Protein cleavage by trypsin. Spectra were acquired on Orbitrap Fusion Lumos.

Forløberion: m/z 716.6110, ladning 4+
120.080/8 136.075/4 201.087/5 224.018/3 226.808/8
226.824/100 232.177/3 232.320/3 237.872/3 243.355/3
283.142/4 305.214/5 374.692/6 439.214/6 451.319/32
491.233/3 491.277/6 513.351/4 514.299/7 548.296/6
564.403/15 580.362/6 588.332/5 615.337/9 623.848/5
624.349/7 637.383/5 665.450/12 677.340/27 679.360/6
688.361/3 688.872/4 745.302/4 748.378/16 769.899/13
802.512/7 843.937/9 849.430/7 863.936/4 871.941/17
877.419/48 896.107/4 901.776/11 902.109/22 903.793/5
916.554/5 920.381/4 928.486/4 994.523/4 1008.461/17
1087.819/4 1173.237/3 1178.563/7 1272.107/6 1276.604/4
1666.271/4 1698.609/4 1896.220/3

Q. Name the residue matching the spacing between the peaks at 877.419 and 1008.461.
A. The match is methionine (M): gap 131.042, residue mass 131.040.

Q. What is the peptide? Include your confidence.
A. [TMTpro]-GEGEAEMLGFYEAMQNHTIK[TMTpro], near certain

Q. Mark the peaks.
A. 451.32 = y1 | 564.40 = y2 | 665.45 = y3 | 802.51 = y4 | 916.55 = y5 | 588.33 = y7++ | 623.85 = y8++ | 769.90 = y10++ | 871.94 = y12++ | 928.49 = y13++ | 491.28 = b2 | 548.30 = b3 | 677.34 = b4 | 748.38 = b5 | 877.42 = b6 | 1008.46 = b7 | 1178.56 = b9 | 514.30 = y6-NH3++ | 615.34 = y8-NH3++ | 679.36 = y9-H2O++ | 849.43 = a6 | 201.09 = internal EA | 120.08 = imm F | 136.08 = imm Y | 305.21 = intact tag | 624.35 = y8++ isotope

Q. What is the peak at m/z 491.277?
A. m/z 491.277 represents b2, namely the first 2 residues (GE), charge 1+.

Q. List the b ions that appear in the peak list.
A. b2, b3, b4, b5, b6, b7 and b9.

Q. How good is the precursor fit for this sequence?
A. The calculated m/z is 716.6117, so the error is -1.0 ppm.

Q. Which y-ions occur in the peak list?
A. y1, y2, y3, y4, y5, y7, y8, y10, y12 and y13.